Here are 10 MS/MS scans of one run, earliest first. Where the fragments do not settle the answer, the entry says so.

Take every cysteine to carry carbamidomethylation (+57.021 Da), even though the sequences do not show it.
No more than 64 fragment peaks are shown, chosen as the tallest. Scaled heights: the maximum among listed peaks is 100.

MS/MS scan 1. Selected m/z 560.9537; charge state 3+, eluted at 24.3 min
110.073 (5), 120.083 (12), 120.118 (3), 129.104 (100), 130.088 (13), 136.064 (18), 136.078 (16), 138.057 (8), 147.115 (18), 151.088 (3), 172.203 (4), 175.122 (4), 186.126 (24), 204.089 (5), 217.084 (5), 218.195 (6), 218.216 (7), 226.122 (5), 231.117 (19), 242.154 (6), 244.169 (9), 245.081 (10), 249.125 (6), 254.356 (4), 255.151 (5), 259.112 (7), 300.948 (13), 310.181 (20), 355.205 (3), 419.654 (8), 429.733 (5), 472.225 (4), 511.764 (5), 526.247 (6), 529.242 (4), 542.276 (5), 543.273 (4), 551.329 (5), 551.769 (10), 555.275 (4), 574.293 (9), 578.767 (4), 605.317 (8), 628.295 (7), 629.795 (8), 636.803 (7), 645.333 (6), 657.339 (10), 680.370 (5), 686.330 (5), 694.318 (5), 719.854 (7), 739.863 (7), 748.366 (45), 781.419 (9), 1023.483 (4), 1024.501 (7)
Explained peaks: y1 +K = 147.115; y2 +Y = 310.181; y5 +GAI = 551.329; y6 +E = 680.370; y7 +T = 781.419; y9 +DQ = 1024.501; y11(2+) +GK = 605.317; y13(2+) +NN(deam) = 719.854; y14(2+) +G = 748.366; b2 +GK = 186.126; b5 +GNN(deam) = 472.225; b6 +G = 529.242; b7 +K = 657.339; b13(2+) = 629.795; y1-H2O = 129.104; y1-NH3 = 130.088; b3-NH3 = 226.122; precursor-NH3(3+) = 555.275; internal GAI = 242.154; immonium Y = 136.078
Possible sequences:
1. GKGNN(deam)GKDQTEGAIYK (probable, 90%)
2. GKGN(deam)NGKDQTEGAIYK (unlikely, 10%)
Modified residues: deamidation on N5
Molecular formula: C70H113N21O27
Cleavages seen: 11 of 15
From protein: Lipid II isoglutaminyl synthase (glutamine-hydrolyzing) subunit GatD (gatD, A0A2R7ZYH1)
Neutral mass: 1679.839 Da
Order not fixed by the main ion series: G1-K2, N4-N5, D8-Q9, G12-A13

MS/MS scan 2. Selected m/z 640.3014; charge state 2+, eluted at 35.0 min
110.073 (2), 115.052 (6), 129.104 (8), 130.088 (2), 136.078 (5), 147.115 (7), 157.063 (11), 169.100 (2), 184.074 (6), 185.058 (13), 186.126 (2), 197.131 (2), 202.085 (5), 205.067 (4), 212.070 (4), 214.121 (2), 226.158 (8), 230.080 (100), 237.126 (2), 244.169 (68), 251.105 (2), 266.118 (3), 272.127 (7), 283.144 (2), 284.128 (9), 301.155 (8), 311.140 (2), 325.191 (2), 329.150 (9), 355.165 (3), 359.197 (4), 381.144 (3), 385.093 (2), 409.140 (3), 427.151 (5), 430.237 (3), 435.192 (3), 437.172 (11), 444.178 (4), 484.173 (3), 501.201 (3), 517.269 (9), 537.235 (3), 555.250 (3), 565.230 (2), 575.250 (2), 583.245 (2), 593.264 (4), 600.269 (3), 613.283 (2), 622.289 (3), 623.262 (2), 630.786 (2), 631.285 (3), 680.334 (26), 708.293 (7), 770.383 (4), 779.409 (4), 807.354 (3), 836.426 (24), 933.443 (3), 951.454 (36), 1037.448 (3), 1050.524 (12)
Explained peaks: y1 +K = 147.115; y2 +P = 244.169; y3 +D = 359.197; y4 +A = 430.237; y5 +S = 517.269; y6 +Y = 680.334; y7 +V = 779.409; y8 +G = 836.426; y9 +D = 951.454; y10 +V = 1050.524; b2 +NN(deam) = 230.080; b3 +V = 329.150; b4 +D = 444.178; b5 +G = 501.201; b6 +V = 600.269; y1-H2O = 129.104; y1-NH3 = 130.088; y2-H2O = 226.158; y9-H2O = 933.443; b2-H2O = 212.070; b3-H2O = 311.140; b4-NH3 = 427.151; b5-NH3 = 484.173; b6-NH3 = 583.245; a2 = 202.085; a3 = 301.155; internal YS = 251.105; internal VDG = 272.127; internal ADP = 284.128; internal DGVY = 435.192; internal YSAD = 437.172; immonium Y = 136.078
Possible sequences:
1. NN(deam)VDGVYSADPK (probable, 95%)
2. N(deam)NVDGVYSADPK (unlikely, 5%)
Modified residues: deamidation on N2
Molecular formula: C54H82N14O22
Cleavages seen: 10 of 11
Neutral mass: 1278.588 Da
Order not fixed by the main ion series: N1-N2

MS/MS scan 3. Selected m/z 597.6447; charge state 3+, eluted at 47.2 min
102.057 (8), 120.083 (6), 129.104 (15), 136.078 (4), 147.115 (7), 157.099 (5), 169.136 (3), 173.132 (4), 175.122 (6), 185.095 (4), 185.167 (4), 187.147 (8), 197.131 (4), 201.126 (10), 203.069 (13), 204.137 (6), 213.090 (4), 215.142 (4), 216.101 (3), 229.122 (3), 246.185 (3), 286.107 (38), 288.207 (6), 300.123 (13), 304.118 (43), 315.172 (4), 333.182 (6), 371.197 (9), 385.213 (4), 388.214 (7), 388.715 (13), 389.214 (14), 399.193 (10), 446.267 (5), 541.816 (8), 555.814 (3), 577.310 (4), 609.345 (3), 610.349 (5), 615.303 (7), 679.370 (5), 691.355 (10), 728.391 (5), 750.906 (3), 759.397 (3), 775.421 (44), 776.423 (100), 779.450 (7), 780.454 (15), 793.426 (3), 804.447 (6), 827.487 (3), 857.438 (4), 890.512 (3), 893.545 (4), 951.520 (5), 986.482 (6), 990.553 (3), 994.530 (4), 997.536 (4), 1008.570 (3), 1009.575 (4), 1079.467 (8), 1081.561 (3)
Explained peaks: y1 +K = 147.115; y2 +G = 204.137; y3 +E = 333.182; y4 +I = 446.267; y5 +M = 577.310; y6 +N = 691.355; y7 +I = 804.447; b5 = 615.303; b6 +I = 728.391; b7 +E = 857.438; b8 +E = 986.482; y1-H2O = 129.104; y3-H2O = 315.172; b9-H2O = 1081.561; immonium E = 102.057
Possible sequences:
1. KEVEEIEEINMIEGK via the M+1 peak (probable, 90%)
Modified residues: none
Molecular formula: C76H128N18O29S
Cleavages seen: 10 of 14
Neutral mass: 1789.912 Da (M+1 peak)
Order not fixed by the main ion series: K1-E5

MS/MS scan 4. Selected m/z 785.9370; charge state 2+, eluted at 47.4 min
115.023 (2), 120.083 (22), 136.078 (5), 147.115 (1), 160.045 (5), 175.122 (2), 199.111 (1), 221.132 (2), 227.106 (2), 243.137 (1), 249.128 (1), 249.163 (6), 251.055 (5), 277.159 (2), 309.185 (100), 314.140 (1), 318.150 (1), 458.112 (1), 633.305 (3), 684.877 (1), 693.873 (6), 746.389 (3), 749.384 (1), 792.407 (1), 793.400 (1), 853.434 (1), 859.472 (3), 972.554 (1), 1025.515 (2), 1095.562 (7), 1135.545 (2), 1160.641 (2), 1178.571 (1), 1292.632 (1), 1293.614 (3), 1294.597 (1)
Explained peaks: y1 +R = 175.122; y5 = 633.305; y6 +I = 746.389; y7 +L = 859.472; y8 +L = 972.554; y10 +ST = 1160.641; y12(2+) +PE = 693.873
Possible sequences:
1. IAPESTLLINTQDR (probable, 90%)
Modified residues: none
Molecular formula: C67H115N19O24
Cleavages seen: 7 of 13
Neutral mass: 1569.859 Da
Peptide ends: one end was not made by the enzyme
Order not fixed by the main ion series: I1-A2, P3-E4, S5-T6, N10-D13

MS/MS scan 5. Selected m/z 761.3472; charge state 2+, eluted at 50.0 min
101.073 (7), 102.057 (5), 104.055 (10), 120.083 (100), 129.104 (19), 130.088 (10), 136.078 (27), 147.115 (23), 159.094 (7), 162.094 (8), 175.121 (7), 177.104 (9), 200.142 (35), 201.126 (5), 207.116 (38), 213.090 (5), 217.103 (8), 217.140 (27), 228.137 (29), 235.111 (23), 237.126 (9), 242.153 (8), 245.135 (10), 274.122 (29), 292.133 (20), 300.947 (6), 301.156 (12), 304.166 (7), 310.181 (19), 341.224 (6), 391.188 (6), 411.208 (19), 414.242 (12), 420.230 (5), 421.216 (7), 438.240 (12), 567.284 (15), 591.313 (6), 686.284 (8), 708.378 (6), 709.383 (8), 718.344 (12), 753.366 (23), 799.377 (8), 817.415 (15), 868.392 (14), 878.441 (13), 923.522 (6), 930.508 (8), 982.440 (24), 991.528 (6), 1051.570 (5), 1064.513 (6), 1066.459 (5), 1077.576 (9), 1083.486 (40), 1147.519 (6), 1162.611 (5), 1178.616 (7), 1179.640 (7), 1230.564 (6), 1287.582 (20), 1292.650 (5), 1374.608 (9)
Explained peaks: y1 +K = 147.115; y2 +Y = 310.181; y5 +SEC = 686.284; y6 +L = 799.377; y9 +SNF = 1147.519; b2 +ML = 245.135; y1-H2O = 129.104; y1-NH3 = 130.088; y6-H2O(2+) = 391.188; a2 = 217.140; immonium E = 102.057; immonium M = 104.055; immonium F = 120.083; immonium Y = 136.078
Possible sequences:
1. MLESNFLSECYK via the M+1 peak (possible, 60%)
2. MLESN(deam)FLSECYK (unlikely, 15%)
Neutral mass: 1520.680 Da (M+1 peak)

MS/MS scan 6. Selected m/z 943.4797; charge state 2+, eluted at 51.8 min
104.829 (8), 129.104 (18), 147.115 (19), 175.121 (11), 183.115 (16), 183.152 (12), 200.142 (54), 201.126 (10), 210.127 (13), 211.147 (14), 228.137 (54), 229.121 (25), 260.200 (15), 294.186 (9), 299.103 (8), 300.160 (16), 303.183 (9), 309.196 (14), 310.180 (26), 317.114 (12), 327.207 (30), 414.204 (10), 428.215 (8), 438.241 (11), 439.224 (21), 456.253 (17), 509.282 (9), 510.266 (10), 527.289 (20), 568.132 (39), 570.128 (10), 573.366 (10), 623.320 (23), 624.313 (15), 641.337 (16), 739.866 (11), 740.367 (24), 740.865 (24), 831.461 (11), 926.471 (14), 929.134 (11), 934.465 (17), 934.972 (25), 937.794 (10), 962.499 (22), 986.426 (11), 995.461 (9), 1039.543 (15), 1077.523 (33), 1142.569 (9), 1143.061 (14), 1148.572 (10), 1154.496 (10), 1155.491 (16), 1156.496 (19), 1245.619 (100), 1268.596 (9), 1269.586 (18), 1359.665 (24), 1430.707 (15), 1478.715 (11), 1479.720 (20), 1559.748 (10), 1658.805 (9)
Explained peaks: y1 +K = 147.115; y2 +I = 260.200; y5 +ALE = 573.366; y7 +EE = 831.461; y8 +M = 962.499; y9 +N(deam) = 1077.523; y10 +A = 1148.572; y11 +P = 1245.619; y12 +N = 1359.665; y13 +A = 1430.707; y14 +E = 1559.748; y15 +V = 1658.805; b2 +QV = 228.137; b3 +V = 327.207; b4 +E = 456.253; b5 +A = 527.289; b6 +N = 641.337; y1-H2O = 129.104; b2-H2O = 210.127; b3-H2O = 309.196; b3-NH3 = 310.180; b4-H2O = 438.241; b4-NH3 = 439.224; b5-H2O = 509.282; b5-NH3 = 510.266; b6-H2O = 623.320; b6-NH3 = 624.313; a2 = 200.142; precursor-H2O(2+) = 934.465; precursor-NH3(2+) = 934.972; internal VE-CO = 201.126; internal VE = 229.121; internal VEA = 300.160; internal VEAN = 414.204
Possible sequences:
1. QVVEANPAN(deam)MEEALEIK (confident, 99%)
Modified residues: deamidation on N9
Molecular formula: C80H132N20O30S
Cleavages seen: 12 of 16
From protein: Elongation factor Ts (tsf, A0AAW8RBL8)
Neutral mass: 1884.945 Da
Order not fixed by the main ion series: Q1-V2, A13-E15

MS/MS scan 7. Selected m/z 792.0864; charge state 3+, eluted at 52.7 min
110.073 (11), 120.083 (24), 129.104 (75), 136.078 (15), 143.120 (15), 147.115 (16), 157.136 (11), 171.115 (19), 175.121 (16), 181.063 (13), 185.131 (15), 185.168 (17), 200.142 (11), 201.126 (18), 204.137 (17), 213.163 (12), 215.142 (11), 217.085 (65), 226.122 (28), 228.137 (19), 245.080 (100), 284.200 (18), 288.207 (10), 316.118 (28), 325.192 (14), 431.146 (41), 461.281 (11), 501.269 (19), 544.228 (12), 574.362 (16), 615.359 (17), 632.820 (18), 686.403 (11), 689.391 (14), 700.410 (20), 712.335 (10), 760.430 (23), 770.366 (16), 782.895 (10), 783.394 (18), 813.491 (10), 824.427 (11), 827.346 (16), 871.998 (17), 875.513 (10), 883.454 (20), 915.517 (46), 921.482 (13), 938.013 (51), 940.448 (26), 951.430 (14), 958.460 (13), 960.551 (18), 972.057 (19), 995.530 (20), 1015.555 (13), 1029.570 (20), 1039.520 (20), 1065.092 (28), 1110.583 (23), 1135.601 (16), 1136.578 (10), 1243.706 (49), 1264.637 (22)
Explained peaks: y1 +K = 147.115; y4 +SNL = 461.281; y5 +L = 574.362; y6 +D = 689.391; y7 +A = 760.430; y9 +SL = 960.551; y12 +PSV = 1243.706; y13(2+) +K = 686.403; y17(2+) = 871.998; y18(2+) +S = 915.517; y19(2+) +L = 972.057; y20(2+) +D = 1029.570; y21(2+) +A = 1065.092; b2 +DE = 245.080; b3 +A = 316.118; b4 +D = 431.146; b5 +L = 544.228; y1-H2O = 129.104; a2 = 217.085
Possible sequences:
1. DEADLSAQTAKPSVSLADLSNLK via the M+1 peak (confident, 99%)
Modified residues: none
Molecular formula: C100H169N27O39
Cleavages seen: 13 of 22
Neutral mass: 2373.237 Da (M+1 peak)
Order not fixed by the main ion series: D1-E2, A7-A10, P12-V14, S15-L16, S20-L22

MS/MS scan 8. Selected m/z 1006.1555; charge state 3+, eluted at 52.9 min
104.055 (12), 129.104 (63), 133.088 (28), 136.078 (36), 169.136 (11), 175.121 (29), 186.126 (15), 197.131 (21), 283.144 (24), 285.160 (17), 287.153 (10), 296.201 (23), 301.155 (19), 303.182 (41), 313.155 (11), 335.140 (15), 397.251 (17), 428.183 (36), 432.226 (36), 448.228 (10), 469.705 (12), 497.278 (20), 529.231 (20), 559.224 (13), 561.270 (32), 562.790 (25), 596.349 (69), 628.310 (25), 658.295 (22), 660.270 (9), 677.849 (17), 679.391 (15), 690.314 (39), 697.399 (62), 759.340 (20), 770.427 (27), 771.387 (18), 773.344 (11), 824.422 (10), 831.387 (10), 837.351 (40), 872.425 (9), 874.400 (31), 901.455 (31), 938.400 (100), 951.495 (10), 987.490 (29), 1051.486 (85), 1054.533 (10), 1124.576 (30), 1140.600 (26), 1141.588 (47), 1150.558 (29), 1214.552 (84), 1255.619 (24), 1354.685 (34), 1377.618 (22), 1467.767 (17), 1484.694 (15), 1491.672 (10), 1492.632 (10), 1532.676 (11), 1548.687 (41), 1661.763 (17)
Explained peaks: y1 +R = 175.121; y2 +Q = 303.182; y3 +E = 432.226; y4 +E = 561.270; y5 +E = 690.314; y6 +M(ox) = 837.351; y7 +T = 938.400; y7(2+) = 469.705; y8 +L = 1051.486; y9 +Y = 1214.552; y10 +Y = 1377.618; y11 +N = 1491.672; y12 +G = 1548.687; y13 +L = 1661.763; y13(2+) = 831.387; b3 +DGK = 301.155; b5 +PV = 497.278; b6 +V = 596.349; b7 +T = 697.399; b11 = 1124.576; b11(2+) = 562.790; b12 +M = 1255.619; b12(2+) = 628.310; b13 +V = 1354.685; b13(2+) = 677.849; b14 +L = 1467.767; b17(2+) +GNY = 901.455; y7-CH4SO = 874.400; y8-CH4SO = 987.490; y9-CH4SO = 1150.558; y12-CH4SO = 1484.694; b3-H2O = 283.144; b7-H2O = 679.391; internal PV-CO = 169.136; internal GK = 186.126; internal PV = 197.131; internal LGN = 285.160; internal PVV = 296.201; internal PSQ = 313.155; internal GNY = 335.140; internal PVVT = 397.251; internal PSQD = 428.183; internal LGNY = 448.228; internal PSQDM = 559.224; internal PSQDMV = 658.295; immonium M = 104.055; immonium Y = 136.078
Possible sequences:
1. DGKPVVTPSQDMVLGNYYLTM(ox)EEEQR via the M+1 peak (confident, 99%)
Modified residues: oxidation on M21
Molecular formula: C129H203N33O46S2
Cleavages seen: 19 of 25
From protein: DNA-directed RNA polymerase subunit beta' (rpoC, A0A2R7ZTM7)
Neutral mass: 3015.445 Da (M+1 peak)
Order not fixed by the main ion series: D1-K3, P4-V5, P8-D11

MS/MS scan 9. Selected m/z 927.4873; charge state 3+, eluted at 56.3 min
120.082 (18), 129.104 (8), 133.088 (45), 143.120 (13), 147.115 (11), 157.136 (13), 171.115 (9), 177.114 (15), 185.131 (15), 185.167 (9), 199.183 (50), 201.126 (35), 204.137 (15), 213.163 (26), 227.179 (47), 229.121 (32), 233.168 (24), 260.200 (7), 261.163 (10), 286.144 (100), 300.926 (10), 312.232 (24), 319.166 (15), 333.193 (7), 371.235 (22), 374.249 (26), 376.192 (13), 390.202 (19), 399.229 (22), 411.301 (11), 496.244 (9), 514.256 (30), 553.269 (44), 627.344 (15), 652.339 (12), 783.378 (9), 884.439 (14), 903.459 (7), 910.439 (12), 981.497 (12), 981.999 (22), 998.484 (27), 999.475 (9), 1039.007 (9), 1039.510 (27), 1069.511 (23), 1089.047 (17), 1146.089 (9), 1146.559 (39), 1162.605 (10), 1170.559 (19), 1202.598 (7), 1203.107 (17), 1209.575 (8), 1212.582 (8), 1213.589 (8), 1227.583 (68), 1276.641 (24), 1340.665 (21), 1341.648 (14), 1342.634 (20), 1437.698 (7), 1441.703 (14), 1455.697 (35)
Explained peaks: y1 +K = 147.115; y2 +I = 260.200; y19(2+) = 981.497; y20(2+) +D = 1039.007; y23(2+) +IDV = 1202.598; b2 +II = 227.179; b3 +F = 374.249; y1-H2O = 129.104; a2 = 199.183; immonium F = 120.082; y19(2+) 13C = 981.999; y20(2+) 13C = 1039.510; y23(2+) 13C = 1203.107
Possible sequences:
1. IIFIDVDGTLCDDTGRVPESAATAIK via the M+3 peak (possible, 60%)
Neutral mass: 2779.440 Da (M+3 peak)

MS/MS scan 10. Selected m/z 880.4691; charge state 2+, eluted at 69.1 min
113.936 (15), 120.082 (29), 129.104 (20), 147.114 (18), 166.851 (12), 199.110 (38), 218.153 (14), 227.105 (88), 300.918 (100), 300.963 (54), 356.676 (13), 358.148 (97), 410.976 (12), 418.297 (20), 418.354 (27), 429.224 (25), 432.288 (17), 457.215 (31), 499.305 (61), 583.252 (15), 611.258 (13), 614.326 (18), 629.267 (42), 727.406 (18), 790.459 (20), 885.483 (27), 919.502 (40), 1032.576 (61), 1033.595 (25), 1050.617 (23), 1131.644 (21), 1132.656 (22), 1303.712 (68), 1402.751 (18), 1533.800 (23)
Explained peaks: y1 +K = 147.114; y2 +A = 218.153; y4 +TL = 432.288; y7 +VMQ = 790.459; y8 +E = 919.502; y9 +L = 1032.576; y10 +V = 1131.644; y12 +GD = 1303.712; y13 +V = 1402.751; y14 +M = 1533.800; b2 +PE = 227.105; b3 +M = 358.148; b4 +V = 457.215; b6 +GD = 629.267; y1-H2O = 129.104; b6-H2O = 611.258; a2 = 199.110; a4 = 429.224; y10 13C = 1132.656
Possible sequences:
1. PEMVGDVLEVMQTLAK (confident, 99%)
Modified residues: none
Molecular formula: C76H130N18O25S2
Cleavages seen: 10 of 15
Neutral mass: 1758.924 Da
Peptide ends: one end was not made by the enzyme
Order not fixed by the main ion series: P1-E2, G5-D6, V10-Q12, T13-L14

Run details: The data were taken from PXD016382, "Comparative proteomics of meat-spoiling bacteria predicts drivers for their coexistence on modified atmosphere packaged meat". Sample conditions: material: bacterial cells; medium: meat simulation medium; time: exponential growth phase. Protein digestion was performed with trypsin. These are HCD spectra acquired on Q Exactive HF-X.